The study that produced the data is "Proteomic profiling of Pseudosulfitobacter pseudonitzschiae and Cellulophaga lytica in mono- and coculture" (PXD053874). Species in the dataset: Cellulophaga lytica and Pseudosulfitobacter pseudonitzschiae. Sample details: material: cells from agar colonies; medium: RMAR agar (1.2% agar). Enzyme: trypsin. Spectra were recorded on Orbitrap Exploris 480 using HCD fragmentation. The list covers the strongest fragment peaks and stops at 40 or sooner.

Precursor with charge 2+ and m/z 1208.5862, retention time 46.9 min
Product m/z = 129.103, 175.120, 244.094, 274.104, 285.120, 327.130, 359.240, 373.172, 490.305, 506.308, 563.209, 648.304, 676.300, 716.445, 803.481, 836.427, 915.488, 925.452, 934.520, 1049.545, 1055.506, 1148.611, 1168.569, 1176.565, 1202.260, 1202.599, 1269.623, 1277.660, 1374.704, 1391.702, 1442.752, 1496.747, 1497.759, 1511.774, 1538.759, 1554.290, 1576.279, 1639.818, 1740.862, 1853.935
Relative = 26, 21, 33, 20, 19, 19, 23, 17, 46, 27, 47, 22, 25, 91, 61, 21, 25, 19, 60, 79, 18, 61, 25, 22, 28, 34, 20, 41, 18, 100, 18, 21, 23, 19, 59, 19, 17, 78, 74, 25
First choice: NETAM[Oxidation]LTTFNEVDMSPIFALR [99%]
Chemical formula: C105H166N26O35S2
Precursor error: +5.3 ppm
Intensity explained: 66%
Backbone bonds with an ion: 15 of 20
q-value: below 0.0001
From protein: Dihydrolipoyllysine-residue succinyltransferase component of 2-oxoglutarate dehydrogenase complex (Celly_1821, F0RC10)
Position in protein: 190-210
Species: Cellulophaga lytica
Measured neutral mass: 2415.158 Da
Fragment assignments: y1 +R 175.120 | y3 +AL 359.240 | y4 +F 506.308 | y6 +PI 716.445 | y7 +S 803.481 | y8 +M 934.520 | y9 +D 1049.545 | y10 +V 1148.611 | y11 +E 1277.660 | y12 +N 1391.702 | y13 +F 1538.759 | y14 +T 1639.818 | y15 +T 1740.862 | y16 +L 1853.935 | b2 +NE 244.094 | b5 +TAM[Oxidation] 563.209 | b6 +L 676.300 | b3-H2O 327.130 | a6 648.304